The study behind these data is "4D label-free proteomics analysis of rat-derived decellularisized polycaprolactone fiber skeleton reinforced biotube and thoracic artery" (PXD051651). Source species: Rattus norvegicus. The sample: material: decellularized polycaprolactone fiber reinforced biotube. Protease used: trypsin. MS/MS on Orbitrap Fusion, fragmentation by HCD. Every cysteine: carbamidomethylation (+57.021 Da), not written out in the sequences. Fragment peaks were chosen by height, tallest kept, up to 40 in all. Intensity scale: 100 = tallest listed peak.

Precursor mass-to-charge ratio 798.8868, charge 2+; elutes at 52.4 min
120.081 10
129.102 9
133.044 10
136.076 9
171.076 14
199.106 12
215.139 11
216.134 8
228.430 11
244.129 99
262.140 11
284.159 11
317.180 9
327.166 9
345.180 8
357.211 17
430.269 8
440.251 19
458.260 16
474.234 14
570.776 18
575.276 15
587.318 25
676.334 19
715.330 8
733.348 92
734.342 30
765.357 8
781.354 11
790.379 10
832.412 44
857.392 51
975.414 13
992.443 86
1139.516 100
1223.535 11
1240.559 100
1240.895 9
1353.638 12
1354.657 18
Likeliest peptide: SGVLTFCVGTNQADK
ID confidence: 99%
Modified residues: only the fixed ones
Elemental formula: C67H109N19O24S
Monoisotopic mass: 1595.7614 Da
Mass error: -1.4 ppm
Backbone bonds with an ion: 8 of 14
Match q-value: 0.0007
Precursor neutral mass: 1595.759 Da
Order not shown by the fragments: S1-V3, G9-T10, N11-A13, D14-K15
Fragment ions:
y11 1240.559
y10 1139.516
b3 244.129
y7 733.348
y9 992.443
y8 832.412
b6-18 587.318
b5-18 440.251
b4 357.211
b5 458.260
y5 575.276
y9-17 975.414
y12 1353.638
LT internal 215.139
y2 262.140
y11-17 1223.535
F immonium 120.081
prec-17^2 790.379
C(cam) immonium 133.044
y1-18 129.102
y7-18 715.330
a3 216.134
b7 765.357